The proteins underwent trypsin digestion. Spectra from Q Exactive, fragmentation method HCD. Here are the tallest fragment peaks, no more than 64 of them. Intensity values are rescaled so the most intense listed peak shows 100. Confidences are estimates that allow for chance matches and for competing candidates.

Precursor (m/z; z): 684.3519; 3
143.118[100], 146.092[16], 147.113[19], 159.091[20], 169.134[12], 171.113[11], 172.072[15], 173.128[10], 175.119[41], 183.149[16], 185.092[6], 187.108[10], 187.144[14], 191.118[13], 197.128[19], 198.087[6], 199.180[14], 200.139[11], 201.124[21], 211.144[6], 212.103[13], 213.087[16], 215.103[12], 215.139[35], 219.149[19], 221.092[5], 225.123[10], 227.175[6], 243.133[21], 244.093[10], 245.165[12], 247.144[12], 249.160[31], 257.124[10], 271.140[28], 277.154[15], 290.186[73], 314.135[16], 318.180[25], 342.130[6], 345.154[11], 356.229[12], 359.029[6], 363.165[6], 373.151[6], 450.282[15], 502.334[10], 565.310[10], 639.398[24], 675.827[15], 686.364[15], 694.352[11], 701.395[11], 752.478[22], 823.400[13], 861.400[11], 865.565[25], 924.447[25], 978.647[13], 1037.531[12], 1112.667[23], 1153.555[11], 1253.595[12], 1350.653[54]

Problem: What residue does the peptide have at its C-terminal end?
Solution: R (arginine).

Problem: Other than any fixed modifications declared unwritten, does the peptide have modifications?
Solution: Yes, modified as follows: carbamidomethylation on the N-terminus.

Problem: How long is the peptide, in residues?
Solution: Residue count: 17.

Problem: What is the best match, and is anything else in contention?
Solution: {"[Carbamidomethyl]-LFVGNLPTDITEEDFKR": 0.85}

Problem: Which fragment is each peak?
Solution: 143.12 -> a1, 171.11 -> b1, 175.12 -> y1, 271.14 -> internal VGN, 290.19 -> a2, 314.14 -> internal PTD, 318.18 -> b2, 450.28 -> y3, 565.31 -> y4, 675.83 -> y11^2, 694.35 -> y5, 701.40 -> b6, 823.40 -> y6, 924.45 -> y7, 1037.53 -> y8, 1253.60 -> y10, 1350.65 -> y11

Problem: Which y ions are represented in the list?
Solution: y1, y3, y4, y5, y6, y7, y8, y10 and y11.

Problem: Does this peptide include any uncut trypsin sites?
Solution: 1 found, after K16.

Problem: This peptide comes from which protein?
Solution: Paraspeckle component 1 (PSPC1, Q8WXF1), residues 84 to 100.